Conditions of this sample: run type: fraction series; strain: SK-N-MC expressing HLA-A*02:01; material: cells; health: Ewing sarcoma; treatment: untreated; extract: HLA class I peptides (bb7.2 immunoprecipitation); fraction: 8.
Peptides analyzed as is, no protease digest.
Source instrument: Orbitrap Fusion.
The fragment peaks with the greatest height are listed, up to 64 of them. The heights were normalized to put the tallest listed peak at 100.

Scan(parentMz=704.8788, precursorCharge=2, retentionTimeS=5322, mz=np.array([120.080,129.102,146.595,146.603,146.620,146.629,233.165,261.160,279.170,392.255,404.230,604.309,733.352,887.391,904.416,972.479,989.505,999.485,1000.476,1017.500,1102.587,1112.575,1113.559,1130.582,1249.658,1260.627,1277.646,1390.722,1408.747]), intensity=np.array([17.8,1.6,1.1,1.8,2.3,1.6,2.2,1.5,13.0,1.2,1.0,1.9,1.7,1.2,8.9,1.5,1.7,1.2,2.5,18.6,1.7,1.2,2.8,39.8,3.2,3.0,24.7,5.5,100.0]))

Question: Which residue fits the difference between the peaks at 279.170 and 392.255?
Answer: Peak-to-peak difference 113.085; matches leucine or isoleucine (L/I), residue mass 113.084.

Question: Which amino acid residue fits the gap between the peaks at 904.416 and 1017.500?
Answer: Between the peaks lies a gap of 113.084, matching leucine or isoleucine (L/I), for which the residue mass is 113.084.

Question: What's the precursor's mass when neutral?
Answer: With 1.00728 as the proton mass, (m/z − 1.00728) × 2 = 1407.743 Da.

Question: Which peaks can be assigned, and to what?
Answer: y_2 +FL (279.170), y_3 +L (392.255), b_3 +KQF (404.230), b_5 +AE (604.309), b_6 +E (733.352), b_8 +NG (904.416), b_9 +L (1017.500), b_10 +L (1130.582), b_11 +F (1277.646), y_2-H2O (261.160), b_8-NH3 (887.391), b_9-H2O (999.485), b_9-NH3 (1000.476), b_10-H2O (1112.575), b_10-NH3 (1113.559), b_11-NH3 (1260.627), a_9 (989.505), a_10 (1102.587), a_11 (1249.658), prec (1408.747), F immonium (120.080)

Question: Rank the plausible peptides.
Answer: KQFAEENGLLFL
Confidence: secure

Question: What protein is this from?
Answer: Ras-related protein Rab-14 (RAB14, P61106), residues 140 to 151.

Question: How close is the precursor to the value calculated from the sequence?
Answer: The theoretical m/z is 704.8772, which gives an error of +2.3 ppm.